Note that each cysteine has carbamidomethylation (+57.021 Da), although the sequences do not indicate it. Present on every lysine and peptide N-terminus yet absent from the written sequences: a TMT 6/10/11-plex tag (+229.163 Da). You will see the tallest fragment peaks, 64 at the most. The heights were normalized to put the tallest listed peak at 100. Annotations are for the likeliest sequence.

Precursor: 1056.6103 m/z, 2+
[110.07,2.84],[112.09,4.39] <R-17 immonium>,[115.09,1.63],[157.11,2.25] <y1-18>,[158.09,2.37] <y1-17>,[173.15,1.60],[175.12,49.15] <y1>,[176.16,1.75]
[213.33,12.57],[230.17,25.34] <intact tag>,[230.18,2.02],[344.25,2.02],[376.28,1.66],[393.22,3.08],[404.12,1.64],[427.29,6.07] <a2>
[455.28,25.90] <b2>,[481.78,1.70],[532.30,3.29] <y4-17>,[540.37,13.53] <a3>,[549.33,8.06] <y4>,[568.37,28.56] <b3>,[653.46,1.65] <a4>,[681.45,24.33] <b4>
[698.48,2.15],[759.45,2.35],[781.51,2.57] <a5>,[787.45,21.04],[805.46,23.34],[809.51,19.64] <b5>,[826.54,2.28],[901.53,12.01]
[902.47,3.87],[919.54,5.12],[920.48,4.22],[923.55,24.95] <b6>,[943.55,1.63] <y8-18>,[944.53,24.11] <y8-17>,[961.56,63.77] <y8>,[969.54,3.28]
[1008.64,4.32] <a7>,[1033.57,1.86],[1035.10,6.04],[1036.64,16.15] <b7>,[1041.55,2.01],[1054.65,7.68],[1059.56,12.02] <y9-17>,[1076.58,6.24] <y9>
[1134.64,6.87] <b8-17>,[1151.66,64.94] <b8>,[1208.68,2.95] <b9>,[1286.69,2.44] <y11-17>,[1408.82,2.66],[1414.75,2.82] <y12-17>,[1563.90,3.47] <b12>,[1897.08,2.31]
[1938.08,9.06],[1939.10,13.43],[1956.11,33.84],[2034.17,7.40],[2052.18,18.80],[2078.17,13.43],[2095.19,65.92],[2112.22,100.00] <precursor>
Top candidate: PQLLQNIN(deam)GIIEAFRR
Match probability: 99%
Mods: deamidation on N8 | Molecular formula: C92[13C]4H159N26[15N]O26 | Calculated monoisotopic mass: 2111.2054 Da | Precursor mass error: +0.3 ppm | Intensity explained: 65% | Bonds covered: 10 of 15 | Protein: Cornulin (CRNN, Q9UBG3) | Residues: 2-17 | Neutral mass: 2111.206 Da

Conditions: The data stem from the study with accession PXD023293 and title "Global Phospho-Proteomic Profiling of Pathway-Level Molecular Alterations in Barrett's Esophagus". The sample was prepared from Homo sapiens. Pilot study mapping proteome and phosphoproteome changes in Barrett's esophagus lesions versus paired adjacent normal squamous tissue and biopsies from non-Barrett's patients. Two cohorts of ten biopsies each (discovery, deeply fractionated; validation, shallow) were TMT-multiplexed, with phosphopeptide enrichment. Sample details: material: esophageal biopsy; multiplexed: Barrett's esophagus, paired adjacent normal and non-Barrett's control biopsies. Digestion of the proteins employed trypsin. Instrument: Q Exactive HF-X. Fragments with a clear isotope pattern were recalculated as singly charged ions.